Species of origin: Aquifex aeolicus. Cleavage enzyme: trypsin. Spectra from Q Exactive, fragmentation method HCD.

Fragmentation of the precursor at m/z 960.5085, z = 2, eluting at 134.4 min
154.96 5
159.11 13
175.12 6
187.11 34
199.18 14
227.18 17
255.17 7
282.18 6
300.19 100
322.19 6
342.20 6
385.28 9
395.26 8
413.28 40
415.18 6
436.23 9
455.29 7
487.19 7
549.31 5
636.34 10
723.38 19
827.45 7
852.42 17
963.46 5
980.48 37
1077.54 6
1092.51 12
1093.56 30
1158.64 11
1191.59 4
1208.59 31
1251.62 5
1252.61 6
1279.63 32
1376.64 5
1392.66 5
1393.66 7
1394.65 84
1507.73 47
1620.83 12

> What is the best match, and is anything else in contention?
1. SVLLIDADIQESSLNFR: very strong

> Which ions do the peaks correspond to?
159.11 a2, 175.12 y1, 187.11 b2, 199.18 internal-LL-CO, 227.18 internal-LL, 282.18 b3-H2O, 300.19 b3, 322.19 y2, 342.20 internal-LID, 385.28 a4, 395.26 b4-H2O, 413.28 b4, 415.18 internal-IDAD, 436.23 y3, 455.29 internal-LLID, 549.31 y4, 636.34 y5, 723.38 y6, 827.45 b8, 852.42 y7, 963.46 y8-NH3, 980.48 y8, 1093.56 y9, 1208.59 y10, 1279.63 y11, 1376.64 y12-H2O, 1394.65 y12, 1507.73 y13

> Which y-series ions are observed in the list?
y1, y2, y3, y4, y5, y6, y7, y8, y9, y10, y11, y12 and y13.

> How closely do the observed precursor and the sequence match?
+1.3 ppm, based on a calculated m/z of 960.5073.

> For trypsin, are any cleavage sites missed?
Zero missed sites.

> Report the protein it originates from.
CobQ/CobB/MinD/ParA nucleotide binding domain-containing protein (aq_aa35, O66424), residues 32 to 48.